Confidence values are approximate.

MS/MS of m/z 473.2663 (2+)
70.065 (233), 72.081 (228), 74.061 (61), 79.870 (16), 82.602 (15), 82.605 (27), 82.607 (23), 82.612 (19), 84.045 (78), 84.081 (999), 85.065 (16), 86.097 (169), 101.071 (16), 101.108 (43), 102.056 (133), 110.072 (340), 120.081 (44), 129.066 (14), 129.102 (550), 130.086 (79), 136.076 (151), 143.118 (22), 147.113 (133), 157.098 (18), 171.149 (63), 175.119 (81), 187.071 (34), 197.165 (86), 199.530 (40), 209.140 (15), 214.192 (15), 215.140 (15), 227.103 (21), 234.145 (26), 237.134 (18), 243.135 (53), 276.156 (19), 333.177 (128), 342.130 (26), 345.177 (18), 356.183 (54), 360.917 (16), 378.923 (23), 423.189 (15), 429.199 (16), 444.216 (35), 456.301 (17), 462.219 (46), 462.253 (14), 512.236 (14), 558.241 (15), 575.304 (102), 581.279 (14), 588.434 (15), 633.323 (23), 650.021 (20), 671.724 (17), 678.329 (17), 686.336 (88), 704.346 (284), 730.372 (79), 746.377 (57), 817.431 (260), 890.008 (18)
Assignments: 147.113 y1, 276.156 y2, 333.177 y3, 462.219 y4, 575.304 y5, 704.346 y6, 817.431 y7, 129.102 y1-H2O, 130.086 y1-NH3, 686.336 y6-H2O, 234.145 b4-NH3^2, 101.108 a1, 214.192 a2, 429.199 internal-ELEG, 84.045 imm. E-H2O, 84.081 imm. K-NH3, 86.097 imm. L/I, 102.056 imm. E
Match: KIELEGEK
Estimated confidence: 99%
Close rivals: none
Share of listed intensity explained: 59%
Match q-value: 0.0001
Protein match: RRF domain-containing protein (A0A3Q0KCA4)
Position in protein: 271-278
Organism: Schistosoma mansoni
Observed mass: 944.518 Da

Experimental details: The sample comes from Schistosoma mansoni. Experimental condition: material: esophageal fragment; time: adult, 45 days after mouse infection. Cleaved with trypsin.